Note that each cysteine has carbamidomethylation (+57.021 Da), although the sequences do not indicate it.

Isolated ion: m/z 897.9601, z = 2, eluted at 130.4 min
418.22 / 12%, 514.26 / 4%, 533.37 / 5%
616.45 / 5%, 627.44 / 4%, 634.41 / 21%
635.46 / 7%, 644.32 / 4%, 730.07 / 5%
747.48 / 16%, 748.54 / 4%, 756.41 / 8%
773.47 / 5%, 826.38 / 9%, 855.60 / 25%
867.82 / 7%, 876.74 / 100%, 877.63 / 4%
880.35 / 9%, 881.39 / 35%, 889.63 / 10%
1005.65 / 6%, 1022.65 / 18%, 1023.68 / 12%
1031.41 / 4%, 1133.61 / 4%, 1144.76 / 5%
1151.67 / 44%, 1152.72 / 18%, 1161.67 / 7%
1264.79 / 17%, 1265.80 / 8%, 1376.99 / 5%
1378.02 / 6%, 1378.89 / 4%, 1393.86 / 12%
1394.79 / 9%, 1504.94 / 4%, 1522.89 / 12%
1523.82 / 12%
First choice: (carb)-TKEEIEQFLTDSLAK (low); alternatively TK(carb)EEIEQFLTDSLAK (very low)
The fragments leave the site open.
Protein match: Thioredoxin-like protein YtpP (ytpP, O34357)
Position in protein: 92-106
Species: Bacillus subtilis
Ions assigned for the first candidate:
418.22 → y4
514.26 → b4-NH3
533.37 → y5
627.44 → b5-NH3
634.41 → y6
635.46 → y6 13C
644.32 → b5
747.48 → y7
748.54 → y7 13C
756.41 → b6-NH3
773.47 → b6
826.38 → y14^2
1005.65 → y9-NH3
1022.65 → y9
1023.68 → y9 13C
1144.76 → b9-NH3
1151.67 → y10
1152.72 → y10 13C
1161.67 → b9
1264.79 → y11
1265.80 → y11 13C
1393.86 → y12
1394.79 → y12 13C
1504.94 → y13-H2O
1522.89 → y13
1523.82 → y13 13C

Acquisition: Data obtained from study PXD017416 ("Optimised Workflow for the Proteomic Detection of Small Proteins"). Sample from Bacillus subtilis subsp. subtilis str. 168. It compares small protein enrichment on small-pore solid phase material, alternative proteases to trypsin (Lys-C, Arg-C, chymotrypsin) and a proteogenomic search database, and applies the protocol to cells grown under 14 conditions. Conditions of this sample: strain: 168 trp+; material: cells; extract: Lys-C digest; method: LTQ Orbitrap Elite, CID. The sample was digested using trypsin. Dissociation method: CID. Fragments were measured at unit resolution, so match them within 0.5 m/z.